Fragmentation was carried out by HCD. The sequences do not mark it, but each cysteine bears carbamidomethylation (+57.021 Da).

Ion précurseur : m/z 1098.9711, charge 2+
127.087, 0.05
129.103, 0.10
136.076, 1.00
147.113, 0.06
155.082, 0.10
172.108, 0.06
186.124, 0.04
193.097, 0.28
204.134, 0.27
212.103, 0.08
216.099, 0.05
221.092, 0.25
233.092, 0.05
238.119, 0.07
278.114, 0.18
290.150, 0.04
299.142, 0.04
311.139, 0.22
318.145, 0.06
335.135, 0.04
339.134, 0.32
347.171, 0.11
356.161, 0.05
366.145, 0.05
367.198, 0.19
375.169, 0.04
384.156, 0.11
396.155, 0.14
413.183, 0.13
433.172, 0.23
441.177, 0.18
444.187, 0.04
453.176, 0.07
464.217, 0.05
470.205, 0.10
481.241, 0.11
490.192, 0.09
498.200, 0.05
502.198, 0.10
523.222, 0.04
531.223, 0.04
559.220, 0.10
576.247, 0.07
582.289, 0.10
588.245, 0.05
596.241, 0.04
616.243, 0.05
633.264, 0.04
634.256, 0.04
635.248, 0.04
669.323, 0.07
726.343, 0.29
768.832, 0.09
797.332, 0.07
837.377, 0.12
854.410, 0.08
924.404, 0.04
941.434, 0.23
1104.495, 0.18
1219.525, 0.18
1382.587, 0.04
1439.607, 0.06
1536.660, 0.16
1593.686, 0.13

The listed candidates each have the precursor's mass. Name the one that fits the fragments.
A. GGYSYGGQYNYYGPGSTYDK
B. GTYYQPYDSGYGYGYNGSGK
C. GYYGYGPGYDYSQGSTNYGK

The answer is GYYGYGPGYDYSQGSTNYGK, option C.

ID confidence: high, 99%
Annotated peaks: 136.08 [Imm-Y], 726.34 [y7], 193.10 [a2], 204.13 [y2], 221.09 [b2], 941.43 [y9], 433.17 [int. PGYD], 367.20 [y3], 1104.50 [y10], 441.18 [b4], 1219.53 [y11], 278.11 [int. NY], 1536.66 [y14], 1593.69 [y15], 413.18 [a4], 837.38 [y8-NH3], 481.24 [y4], 384.16 [b3], 155.08 [int. GP], 582.29 [y5], 129.10 [y1-H2O], 768.83 [y14++], 212.10 [int. GPG], 669.32 [y6], 147.11 [y1], 1439.61 [y13], 318.15 [int. YGP], 127.09 [int. GP-CO], 366.15 [b3-H2O], 464.22 [y4-NH3], 216.10 [int. SQ], 356.16 [a3], 924.40 [y9-NH3], 375.17 [int. GYGP], 1382.59 [y12], 186.12 [y2-H2O], 335.14 [int. NYG]